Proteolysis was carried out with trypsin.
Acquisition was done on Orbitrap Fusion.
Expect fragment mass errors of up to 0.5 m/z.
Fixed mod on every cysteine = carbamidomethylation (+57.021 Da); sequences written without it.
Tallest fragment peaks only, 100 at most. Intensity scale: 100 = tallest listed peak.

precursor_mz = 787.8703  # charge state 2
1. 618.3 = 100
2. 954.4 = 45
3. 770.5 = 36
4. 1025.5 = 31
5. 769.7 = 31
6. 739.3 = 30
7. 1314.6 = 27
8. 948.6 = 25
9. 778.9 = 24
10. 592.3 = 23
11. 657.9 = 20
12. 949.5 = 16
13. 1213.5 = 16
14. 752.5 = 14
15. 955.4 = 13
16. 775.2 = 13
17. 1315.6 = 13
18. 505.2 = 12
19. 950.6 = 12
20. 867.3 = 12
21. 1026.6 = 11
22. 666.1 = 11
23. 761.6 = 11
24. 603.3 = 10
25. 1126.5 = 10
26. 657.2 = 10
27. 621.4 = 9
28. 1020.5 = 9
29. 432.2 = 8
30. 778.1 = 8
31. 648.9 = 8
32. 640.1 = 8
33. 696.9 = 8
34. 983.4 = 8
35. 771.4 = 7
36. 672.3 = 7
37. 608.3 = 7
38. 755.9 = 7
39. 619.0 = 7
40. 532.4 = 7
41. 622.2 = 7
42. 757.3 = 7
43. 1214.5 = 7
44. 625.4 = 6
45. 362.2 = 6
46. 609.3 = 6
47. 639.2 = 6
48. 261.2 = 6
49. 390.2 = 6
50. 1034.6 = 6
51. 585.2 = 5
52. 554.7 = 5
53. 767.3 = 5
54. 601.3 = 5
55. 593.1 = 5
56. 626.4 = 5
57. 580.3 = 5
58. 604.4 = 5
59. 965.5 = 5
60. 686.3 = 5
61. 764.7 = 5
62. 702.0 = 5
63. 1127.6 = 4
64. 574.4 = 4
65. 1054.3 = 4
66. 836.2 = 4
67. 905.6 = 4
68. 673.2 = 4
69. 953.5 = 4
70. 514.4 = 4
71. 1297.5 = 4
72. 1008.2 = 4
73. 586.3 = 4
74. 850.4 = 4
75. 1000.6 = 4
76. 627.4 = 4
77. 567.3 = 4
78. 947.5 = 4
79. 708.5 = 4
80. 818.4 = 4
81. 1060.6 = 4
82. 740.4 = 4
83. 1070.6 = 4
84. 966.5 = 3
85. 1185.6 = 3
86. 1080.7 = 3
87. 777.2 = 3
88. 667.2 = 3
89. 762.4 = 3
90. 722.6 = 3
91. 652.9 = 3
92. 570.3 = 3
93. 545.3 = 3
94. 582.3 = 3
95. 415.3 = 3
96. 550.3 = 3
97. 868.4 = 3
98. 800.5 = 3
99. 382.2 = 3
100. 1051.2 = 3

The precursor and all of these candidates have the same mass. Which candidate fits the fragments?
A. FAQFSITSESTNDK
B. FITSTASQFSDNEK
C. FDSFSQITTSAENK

Choose B, FITSTASQFSDNEK. The matched b and y ions number 1 for A, 20 for B and 7 for C.

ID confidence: high, 99%
Annotated peaks: 390.2 y3; 505.2 y4; 592.3 y5; 739.3 y6; 867.3 y7; 954.4 y8; 1025.5 y9; 1126.5 y10; 1213.5 y11; 1314.6 y12; 657.9 y12++; 261.2 b2; 362.2 b3; 550.3 b5; 621.4 b6; 708.5 b7; 983.4 b9; 1070.6 b10; 1185.6 b11; 850.4 y7-NH3; 1297.5 y12-NH3; 648.9 y12-H2O++; 432.2 b4-NH3; 532.4 b5-H2O; 603.3 b6-H2O; 818.4 b8-H2O; 965.5 b9-H2O; 778.9 precursor-H2O++; 593.1 y5 isotope; 604.4 b6-H2O isotope; 740.4 y6 isotope; 868.4 y7 isotope; 955.4 y8 isotope; 1026.6 y9 isotope; 1127.6 y10 isotope; 1214.5 y11 isotope; 1315.6 y12 isotope